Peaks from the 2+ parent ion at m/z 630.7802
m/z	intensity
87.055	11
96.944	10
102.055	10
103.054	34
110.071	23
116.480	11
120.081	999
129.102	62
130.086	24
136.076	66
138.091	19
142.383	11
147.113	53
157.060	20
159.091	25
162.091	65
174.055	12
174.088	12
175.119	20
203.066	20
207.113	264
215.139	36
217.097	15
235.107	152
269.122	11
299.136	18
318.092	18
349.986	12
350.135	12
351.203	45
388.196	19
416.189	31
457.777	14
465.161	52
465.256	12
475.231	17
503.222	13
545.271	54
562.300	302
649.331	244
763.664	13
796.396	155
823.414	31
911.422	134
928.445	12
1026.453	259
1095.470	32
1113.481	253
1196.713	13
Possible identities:
1. FSDDFSPNGFK | almost certain, 99%
Mods: none | Elemental formula: C58H77N13O19 | Calculated mass: 1259.5459 Da | Error: -0.0 ppm | Share of listed intensity explained: 85% | Backbone bonds with an ion: 8 of 10 | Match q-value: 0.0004 | Precursor neutral mass: 1259.546 Da
What each peak is: 87.055 Imm-N; 120.081 Imm-F; 129.102 y1-18; 130.086 y1-17; 147.113 y1; 203.066 int. SD; 207.113 a2; 217.097 b2-18; 235.107 b2; 269.122 int. PNG; 299.136 int. SPN; 318.092 int. SDD; 350.135 b3; 351.203 y3; 465.161 b4; 545.271 y5-17; 562.300 y5; 649.331 y6; 796.396 y7; 911.422 y8; 1026.453 y9; 1095.470 y10-18; 1113.481 y10

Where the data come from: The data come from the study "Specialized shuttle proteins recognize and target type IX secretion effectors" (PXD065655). Source species: Flavobacterium johnsoniae. Recorded for this sample: strain: CJ1827 (streptomycin-resistant derivative of ATCC 17061); material: cell lysate; medium: Casitone Yeast Extract (CYE); extract: anti-GFP co-immunoprecipitation after DSSO cross-linking. The proteins were cleaved with trypsin. Spectra were acquired on Q Exactive Plus. Fragment peaks have been charge-reduced to 1+ wherever their charge could be determined.